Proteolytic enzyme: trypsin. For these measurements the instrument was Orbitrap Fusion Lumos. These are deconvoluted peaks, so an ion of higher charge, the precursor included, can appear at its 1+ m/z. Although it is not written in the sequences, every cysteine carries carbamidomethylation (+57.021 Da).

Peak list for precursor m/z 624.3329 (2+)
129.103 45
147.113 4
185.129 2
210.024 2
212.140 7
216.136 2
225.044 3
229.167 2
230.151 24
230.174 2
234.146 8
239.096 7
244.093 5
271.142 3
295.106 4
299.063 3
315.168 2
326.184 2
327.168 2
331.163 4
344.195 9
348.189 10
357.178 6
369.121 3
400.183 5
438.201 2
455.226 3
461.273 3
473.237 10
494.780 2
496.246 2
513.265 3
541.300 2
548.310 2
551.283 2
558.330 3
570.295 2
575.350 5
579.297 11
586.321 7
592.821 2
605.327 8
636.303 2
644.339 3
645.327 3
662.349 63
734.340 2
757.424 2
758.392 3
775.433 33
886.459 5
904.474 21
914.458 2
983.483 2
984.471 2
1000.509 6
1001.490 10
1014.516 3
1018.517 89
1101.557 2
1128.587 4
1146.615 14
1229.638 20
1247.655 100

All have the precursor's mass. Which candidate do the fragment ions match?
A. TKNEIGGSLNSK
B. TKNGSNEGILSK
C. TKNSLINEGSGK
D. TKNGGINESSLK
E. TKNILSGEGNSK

Answer: A
Looking at matched b and y ions, we get 18 for A, 10 for B, 9 for C, 8 for D and 11 for E.

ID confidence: very strong
Assignments: precursor = 1247.655, y10 = 1018.517, y7 = 662.349, y1-H2O = 129.103, y8 = 775.433, b2 = 230.151, y9 = 904.474, y11 = 1146.615, y10-NH3 = 1001.490, y3 = 348.189, b4 = 473.237, b3 = 344.195, y2 = 234.146, y6 = 605.327, b2-H2O = 212.140, b5 = 586.321, y10-H2O = 1000.509, NEI internal = 357.178, NE internal = 244.093, y9-H2O = 886.459, y3-NH3 = 331.163, y1 = 147.113, y4 = 461.273, y7-NH3 = 645.327, b10 = 1014.516, b4-H2O = 455.226, y7-H2O = 644.339, a5 = 558.330, b11++ = 551.283, b3-NH3 = 327.168, b3-H2O = 326.184, y8-H2O = 757.424, y5 = 548.310, SLN internal = 315.168, y2-H2O = 216.136, b11 = 1101.557